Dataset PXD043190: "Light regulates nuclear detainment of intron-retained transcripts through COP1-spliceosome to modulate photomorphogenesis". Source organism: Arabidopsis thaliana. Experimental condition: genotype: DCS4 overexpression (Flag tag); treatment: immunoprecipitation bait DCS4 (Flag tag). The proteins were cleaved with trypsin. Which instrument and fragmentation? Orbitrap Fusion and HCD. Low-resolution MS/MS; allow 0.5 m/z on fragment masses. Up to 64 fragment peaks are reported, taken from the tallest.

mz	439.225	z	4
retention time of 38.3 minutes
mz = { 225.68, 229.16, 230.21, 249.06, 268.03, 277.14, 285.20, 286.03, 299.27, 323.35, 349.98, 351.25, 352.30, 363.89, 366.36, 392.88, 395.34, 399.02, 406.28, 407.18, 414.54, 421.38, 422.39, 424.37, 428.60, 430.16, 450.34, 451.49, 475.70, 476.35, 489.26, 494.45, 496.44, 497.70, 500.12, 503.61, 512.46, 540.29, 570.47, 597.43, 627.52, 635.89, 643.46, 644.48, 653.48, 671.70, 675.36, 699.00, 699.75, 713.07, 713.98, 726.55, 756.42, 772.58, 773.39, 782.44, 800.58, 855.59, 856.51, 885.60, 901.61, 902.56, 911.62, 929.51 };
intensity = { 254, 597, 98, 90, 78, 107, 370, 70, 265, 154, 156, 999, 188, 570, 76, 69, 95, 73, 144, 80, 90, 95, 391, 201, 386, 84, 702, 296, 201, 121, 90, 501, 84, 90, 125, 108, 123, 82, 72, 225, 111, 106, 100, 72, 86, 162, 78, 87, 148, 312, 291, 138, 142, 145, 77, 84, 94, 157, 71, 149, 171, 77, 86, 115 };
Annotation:
mz,ion
229.16,y2 +PL
351.25,b3 +RGH
225.68,b4++ +V
597.43,b5 +F
299.27,b5++
726.55,b6 +E
363.89,b6++
428.60,b7++ +E
635.89,b10++ +MQR
713.07,b12++ +PG
570.47,y10-H2O++
675.36,b11-H2O++
323.35,a3
450.34,b4 or y8++
352.30,b3 isotope
Rank 1: RGHVFEEMQRPGTPL (prob. 0.99)
PTMs: none
Chemical formula: C76H120N24O22S
Monoisotopic mass: 1752.8730 Da
Share of listed intensity explained: 43%
Observed mass: 1752.871 Da